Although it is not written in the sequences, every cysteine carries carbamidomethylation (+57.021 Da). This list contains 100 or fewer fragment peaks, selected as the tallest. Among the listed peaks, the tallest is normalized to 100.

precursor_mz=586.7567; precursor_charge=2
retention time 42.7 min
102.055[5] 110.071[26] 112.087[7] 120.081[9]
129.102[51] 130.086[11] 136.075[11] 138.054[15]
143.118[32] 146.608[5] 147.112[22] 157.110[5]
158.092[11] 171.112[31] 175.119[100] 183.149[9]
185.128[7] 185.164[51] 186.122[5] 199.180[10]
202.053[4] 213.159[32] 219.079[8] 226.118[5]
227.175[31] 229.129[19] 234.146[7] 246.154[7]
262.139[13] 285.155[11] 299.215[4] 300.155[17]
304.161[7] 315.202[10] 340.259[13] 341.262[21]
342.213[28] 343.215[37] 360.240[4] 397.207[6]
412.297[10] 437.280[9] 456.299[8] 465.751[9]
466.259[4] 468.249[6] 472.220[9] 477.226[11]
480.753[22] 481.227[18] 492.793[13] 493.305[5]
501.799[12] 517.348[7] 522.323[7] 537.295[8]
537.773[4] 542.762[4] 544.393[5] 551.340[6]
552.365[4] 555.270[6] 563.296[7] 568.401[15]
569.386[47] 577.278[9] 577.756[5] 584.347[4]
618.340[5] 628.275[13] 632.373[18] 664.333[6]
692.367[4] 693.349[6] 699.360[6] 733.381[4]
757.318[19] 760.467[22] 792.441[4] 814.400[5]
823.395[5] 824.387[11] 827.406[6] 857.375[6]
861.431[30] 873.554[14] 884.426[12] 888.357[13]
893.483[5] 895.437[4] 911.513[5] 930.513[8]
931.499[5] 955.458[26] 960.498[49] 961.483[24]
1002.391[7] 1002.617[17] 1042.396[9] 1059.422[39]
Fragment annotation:
y1-H2O	129.102
y9	1059.422
a2	143.118
b2	171.112
y1	147.112
y6	757.318
y5	628.275
y7	888.357
y1-NH3	130.086
imm(Y)	136.075
b3	285.155
y9-NH3	1042.396
y2	234.146
y8	1002.391
y3	397.207
y4	468.249
imm(E)	102.055
prec-H2O++	577.756
Possible sequences:
* IGNMECAYSK | 0.99
Chemical formula: C48H77N13O17S2
Calculated monoisotopic mass: 1171.5002 Da
Bonds covered: 9 of 9
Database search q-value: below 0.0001
Observed mass: 1171.499 Da
Likely also present: VIVGADKIDDK, 2+, precursor 586.83. Ions: b2 213.159, y2 262.139, y5 618.340, y8 861.431, b9 911.513, y9 960.498

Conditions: For digestion, trypsin was used. Measured on Orbitrap Exploris 480 (HCD).